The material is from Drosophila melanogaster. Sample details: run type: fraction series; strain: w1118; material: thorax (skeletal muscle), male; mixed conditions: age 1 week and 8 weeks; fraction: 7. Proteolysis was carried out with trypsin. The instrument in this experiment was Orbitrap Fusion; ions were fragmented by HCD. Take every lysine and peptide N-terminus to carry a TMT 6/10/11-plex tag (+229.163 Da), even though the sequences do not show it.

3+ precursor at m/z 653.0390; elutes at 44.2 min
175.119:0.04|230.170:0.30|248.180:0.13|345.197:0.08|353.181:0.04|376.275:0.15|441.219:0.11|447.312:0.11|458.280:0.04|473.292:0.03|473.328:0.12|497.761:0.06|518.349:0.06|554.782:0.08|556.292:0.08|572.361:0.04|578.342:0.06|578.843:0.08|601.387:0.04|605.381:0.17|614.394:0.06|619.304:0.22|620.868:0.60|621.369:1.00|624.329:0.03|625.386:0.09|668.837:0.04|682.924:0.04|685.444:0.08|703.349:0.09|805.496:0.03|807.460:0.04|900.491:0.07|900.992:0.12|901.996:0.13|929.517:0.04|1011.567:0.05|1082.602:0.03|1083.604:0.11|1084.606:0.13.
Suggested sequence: DIITAERPETEPK (prob. 0.90)
Mods: only the fixed ones
Calculated monoisotopic mass: 1956.0934 Da
Precursor mass error: +0.9 ppm
Intensity explained: 16%
Source protein: Neprilysin-2 (Nep2, A0A0B4K692)
Protein's organism: Drosophila melanogaster
Neutral mass: 1956.095 Da
Order not fixed by the main ion series: I3-R7, P8-E11
Marked peaks: cleaved tag at 230.170 | b_1 at 345.197 | y_1 at 376.275 | b_2 at 458.280 | y_2 at 473.328 | y_6 at 929.517 | b_7-NH3 at 1011.567